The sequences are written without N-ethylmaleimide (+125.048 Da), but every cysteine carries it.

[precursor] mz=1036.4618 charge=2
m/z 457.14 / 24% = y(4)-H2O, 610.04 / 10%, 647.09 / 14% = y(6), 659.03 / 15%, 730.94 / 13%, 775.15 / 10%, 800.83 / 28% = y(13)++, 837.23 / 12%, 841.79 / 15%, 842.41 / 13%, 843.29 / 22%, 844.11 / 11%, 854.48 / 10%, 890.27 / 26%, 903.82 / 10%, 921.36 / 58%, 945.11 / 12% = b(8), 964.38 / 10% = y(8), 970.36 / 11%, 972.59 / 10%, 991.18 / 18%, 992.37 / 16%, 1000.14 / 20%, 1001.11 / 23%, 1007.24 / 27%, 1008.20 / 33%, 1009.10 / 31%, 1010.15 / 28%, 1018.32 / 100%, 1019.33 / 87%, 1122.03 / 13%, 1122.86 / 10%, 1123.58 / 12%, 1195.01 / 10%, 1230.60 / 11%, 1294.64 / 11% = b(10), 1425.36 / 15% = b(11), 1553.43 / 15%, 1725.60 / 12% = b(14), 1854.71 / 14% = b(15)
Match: VWADSDRDYWMTAQEAK
Probability correct: 0.90
Formula: C91H130N24O30S; Monoisotopic mass: 2070.9105 Da; Precursor mass error: -0.7 ppm; Explained intensity: 17%; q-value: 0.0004; Observed mass: 2070.909 Da; Residues the ladder does not order: V1-D4, S5-D8, T12-Q14, A16-K17

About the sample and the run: For digestion, trypsin was used. The measurements used Orbitrap Fusion Lumos as the mass spectrometer and CID for fragmentation. Fragment masses are of low resolution, good to about 0.5 m/z.